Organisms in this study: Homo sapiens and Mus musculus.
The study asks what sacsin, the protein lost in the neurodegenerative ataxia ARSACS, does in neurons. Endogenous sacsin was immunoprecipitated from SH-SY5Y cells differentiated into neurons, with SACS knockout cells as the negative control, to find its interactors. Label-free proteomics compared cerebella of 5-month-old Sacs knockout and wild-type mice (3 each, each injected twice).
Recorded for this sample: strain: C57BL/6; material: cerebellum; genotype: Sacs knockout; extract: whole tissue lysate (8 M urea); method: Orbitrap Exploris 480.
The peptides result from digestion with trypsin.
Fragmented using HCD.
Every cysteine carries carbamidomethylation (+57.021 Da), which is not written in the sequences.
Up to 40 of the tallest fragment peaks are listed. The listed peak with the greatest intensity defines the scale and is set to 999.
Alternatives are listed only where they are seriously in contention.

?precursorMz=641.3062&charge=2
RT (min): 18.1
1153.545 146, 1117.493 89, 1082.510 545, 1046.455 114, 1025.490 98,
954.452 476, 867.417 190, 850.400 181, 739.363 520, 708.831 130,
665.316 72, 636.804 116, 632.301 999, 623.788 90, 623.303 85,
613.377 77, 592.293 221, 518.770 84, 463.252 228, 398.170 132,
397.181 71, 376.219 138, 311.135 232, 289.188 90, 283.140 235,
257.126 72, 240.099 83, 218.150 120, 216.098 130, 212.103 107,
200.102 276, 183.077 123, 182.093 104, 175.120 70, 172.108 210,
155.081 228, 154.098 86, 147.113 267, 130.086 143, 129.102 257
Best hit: QAGASQFESSAAK, probability 99%
Modifications: none; Formula: C53H84N16O21; Calculated mass: 1280.5997 Da; Precursor error: -1.4 ppm; Matched intensity: 82%; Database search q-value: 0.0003; Order not fixed by the main ion series: none
Marked peaks: {"147.113": "y1 +K", "218.150": "y2 +A", "289.188": "y3 +A", "376.219": "y4 +S", "463.252": "y5 +S", "592.293": "y6 +E", "739.363": "y7 +F", "867.417": "y8 +Q", "954.452": "y9 +S", "1025.490": "y10 +A", "1082.510": "y11 +G", "1153.545": "y12 +A", "200.102": "b2 +QA", "257.126": "b3 +G", "129.102": "y1-18", "130.086": "y1-17", "850.400": "y8-17", "182.093": "b2-18", "183.077": "b2-17", "240.099": "b3-17", "311.135": "b4-17", "397.181": "b5-18", "398.170": "b5-17", "1046.455": "b11-18", "1117.493": "b12-18", "172.108": "a2", "632.301": "p-18^2+", "216.098": "internal SQ"}